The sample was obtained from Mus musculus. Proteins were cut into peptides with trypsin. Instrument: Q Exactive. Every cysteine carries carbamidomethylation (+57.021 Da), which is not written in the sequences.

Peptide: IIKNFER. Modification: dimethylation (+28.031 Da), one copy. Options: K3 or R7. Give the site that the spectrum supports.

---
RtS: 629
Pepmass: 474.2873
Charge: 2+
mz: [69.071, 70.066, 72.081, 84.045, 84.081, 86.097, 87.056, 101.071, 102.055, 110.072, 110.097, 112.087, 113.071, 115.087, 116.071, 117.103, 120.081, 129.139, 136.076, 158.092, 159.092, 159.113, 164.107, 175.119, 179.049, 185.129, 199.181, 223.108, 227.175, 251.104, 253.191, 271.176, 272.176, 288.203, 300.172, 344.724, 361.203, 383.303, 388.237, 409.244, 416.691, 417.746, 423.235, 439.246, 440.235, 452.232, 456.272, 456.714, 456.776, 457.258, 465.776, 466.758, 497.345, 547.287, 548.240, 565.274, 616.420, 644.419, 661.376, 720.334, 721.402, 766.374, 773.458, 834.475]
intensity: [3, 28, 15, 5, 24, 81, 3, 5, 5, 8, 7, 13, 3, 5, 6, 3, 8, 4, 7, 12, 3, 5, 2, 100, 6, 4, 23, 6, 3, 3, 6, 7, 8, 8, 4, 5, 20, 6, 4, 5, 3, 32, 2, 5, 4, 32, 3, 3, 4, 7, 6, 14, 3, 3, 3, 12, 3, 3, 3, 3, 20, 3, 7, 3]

Checked against y1 at 175.119, y4 at 565.274 and b6 at 773.458: K3 fits, no fit for R7. K3 carries the modification: IIK(me2)NFER.

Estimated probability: 90%
Fragment ions: 175.119 = y1 | 565.274 = y4 | 721.402 = y5 | 361.203 = y5 2+ | 417.746 = y6 2+ | 227.175 = b2 | 383.303 = b3 | 497.345 = b4 | 644.419 = b5 | 773.458 = b6 | 158.092 = y1-NH3 | 199.181 = a2 | 616.420 = a5 | 465.776 = precursor-NH3 2+ | 271.176 = int(K(me2)N) | 547.287 = int(K(me2)NFE) | 84.045 = imm(E-H2O) | 86.097 = imm(L/I) | 87.056 = imm(N) | 102.055 = imm(E) | 112.087 = imm(R-NH3) | 120.081 = imm(F)